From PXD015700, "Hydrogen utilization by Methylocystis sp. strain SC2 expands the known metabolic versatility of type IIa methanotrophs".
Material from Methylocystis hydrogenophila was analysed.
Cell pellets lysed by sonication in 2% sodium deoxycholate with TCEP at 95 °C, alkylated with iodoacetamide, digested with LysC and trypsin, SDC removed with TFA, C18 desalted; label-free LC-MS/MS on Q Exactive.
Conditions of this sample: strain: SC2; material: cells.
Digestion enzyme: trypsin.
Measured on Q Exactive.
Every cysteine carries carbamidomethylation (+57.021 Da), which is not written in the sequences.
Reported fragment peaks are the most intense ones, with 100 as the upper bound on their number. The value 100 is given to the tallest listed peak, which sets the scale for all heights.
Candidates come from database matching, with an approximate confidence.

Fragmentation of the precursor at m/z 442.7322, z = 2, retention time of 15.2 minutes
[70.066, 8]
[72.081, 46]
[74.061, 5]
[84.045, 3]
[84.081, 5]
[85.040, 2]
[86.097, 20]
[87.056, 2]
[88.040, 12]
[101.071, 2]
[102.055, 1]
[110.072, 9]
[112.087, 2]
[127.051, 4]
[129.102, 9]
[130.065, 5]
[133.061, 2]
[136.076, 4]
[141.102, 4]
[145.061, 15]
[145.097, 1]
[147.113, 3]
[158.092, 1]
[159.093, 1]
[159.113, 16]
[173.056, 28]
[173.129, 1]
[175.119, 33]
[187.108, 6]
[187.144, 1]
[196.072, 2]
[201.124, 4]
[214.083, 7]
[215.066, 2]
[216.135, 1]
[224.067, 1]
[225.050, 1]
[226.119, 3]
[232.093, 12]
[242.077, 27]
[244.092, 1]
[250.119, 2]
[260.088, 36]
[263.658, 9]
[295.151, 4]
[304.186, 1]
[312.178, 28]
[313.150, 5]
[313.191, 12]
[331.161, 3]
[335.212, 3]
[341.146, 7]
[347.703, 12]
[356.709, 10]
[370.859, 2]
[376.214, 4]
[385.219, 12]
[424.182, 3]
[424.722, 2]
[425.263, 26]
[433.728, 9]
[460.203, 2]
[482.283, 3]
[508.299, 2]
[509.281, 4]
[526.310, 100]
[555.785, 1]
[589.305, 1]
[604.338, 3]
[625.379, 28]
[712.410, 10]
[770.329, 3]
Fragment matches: y1 +R (175.119) | y2 +H (312.178) | y3 +I (425.263) | y4 +T (526.310) | y4++ (263.658) | y5 +V (625.379) | y5++ (313.191) | y6 +S (712.410) | y6++ (356.709) | y7++ +G (385.219) | b2 +DG (173.056) | b3 +S (260.088) | b5 +VT (460.203) | y1-NH3 (158.092) | y2-NH3 (295.151) | y4-H2O (508.299) | y4-NH3 (509.281) | y5-H2O++ (304.186) | y6-H2O++ (347.703) | y7-H2O++ (376.214) | b3-H2O (242.077) | b4-H2O (341.146) | a1 (88.040) | a2 (145.061) | a3 (232.093) | parent-H2O++ (433.728) | int SV-CO (159.113) | int VT-CO (173.129) | int SV (187.108) | int VT (201.124) | immonium V (72.081) | immonium T (74.061) | immonium L/I (86.097) | immonium H (110.072) | immonium R-NH3 (112.087)
Best candidate: DGSVTIHR
Match confidence: 99%
Modifications: none
Monoisotopic mass: 883.4512 Da
Precursor mass error: -1.5 ppm
Intensity explained: 84%
Backbone bonds with an ion: 7 of 7
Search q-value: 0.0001
Precursor neutral mass: 883.450 Da